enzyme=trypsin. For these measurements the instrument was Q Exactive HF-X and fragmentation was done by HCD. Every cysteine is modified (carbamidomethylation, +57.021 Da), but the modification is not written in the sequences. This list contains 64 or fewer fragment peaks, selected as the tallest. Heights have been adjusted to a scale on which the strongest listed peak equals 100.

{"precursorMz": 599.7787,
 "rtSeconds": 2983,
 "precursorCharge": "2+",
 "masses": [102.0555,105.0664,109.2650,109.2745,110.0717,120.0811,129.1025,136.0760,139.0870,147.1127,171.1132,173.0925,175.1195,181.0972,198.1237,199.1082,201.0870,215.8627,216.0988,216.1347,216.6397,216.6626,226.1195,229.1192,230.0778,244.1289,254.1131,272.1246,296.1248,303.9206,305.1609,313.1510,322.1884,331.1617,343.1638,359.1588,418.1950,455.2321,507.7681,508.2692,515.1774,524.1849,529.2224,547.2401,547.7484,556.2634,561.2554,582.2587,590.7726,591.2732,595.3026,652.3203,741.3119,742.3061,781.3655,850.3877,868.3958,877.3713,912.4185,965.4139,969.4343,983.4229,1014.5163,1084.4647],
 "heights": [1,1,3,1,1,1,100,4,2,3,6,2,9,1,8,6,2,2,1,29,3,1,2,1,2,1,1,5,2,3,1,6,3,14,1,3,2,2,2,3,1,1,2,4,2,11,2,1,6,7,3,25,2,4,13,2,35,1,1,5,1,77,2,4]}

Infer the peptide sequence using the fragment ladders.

In neutral form, the 2+ precursor at m/z 599.7787 has a mass of 1197.543 Da.

y ions in order from the C-terminus, measured from water plus a proton (19.018):
y1 175.1195: +156.1017 = R
y2 322.1884: +147.0689 = F
y3 508.2692: +186.0808 = W
y4 595.3026: +87.0334 = S
y5 652.3203: +57.0177 = G
y6 781.3655: +129.0452 = E
y7 868.3958: +87.0303 = S
y8 983.4229: +115.0271 = D
From the last y ion to the whole peptide (MH+): 215.13 = a gap consistent with K + S

b-ion ladder, read starting at the N-terminus, from a single proton (1.007):
b2 216.1347: +215.1274 = a gap consistent with K + S
b3 331.1617: +115.0270 = D
b4 418.1950: +87.0333 = S
b5 547.2401: +129.0451 = E
b 877.3713: +330.1312 = an unresolved gap
Gap between the last b ion and the whole peptide (MH+, less water): 303.17 = a gap consistent with F + R

Combined: (215.1274 Da)DSEGSWFR. These steps give only the mass of each gap.

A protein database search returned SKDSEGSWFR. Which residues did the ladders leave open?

SK accounts for the 215.1274 gap (calc. 215.127).
Peptide mass: 1197.541 Da (calculated).

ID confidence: 0.99
Peak identities: 175.1195 y_1, 322.1884 y_2, 508.2692 y_3, 595.3026 y_4, 652.3203 y_5, 781.3655 y_6, 868.3958 y_7, 983.4229 y_8, 556.2634 y_9^2, 216.1347 b_2, 331.1617 b_3, 418.1950 b_4, 547.2401 b_5, 877.3713 b_8, 305.1609 y_2-17, 850.3877 y_7-18, 965.4139 y_8-18, 547.7484 y_9-17^2, 198.1237 b_2-18, 199.1082 b_2-17, 313.1510 b_3-18, 529.2224 b_5-18, 590.7726 p-18^2, 244.1289 int(KD), 102.0555 E immonium, 120.0811 F immonium, 591.2732 p-18^2+i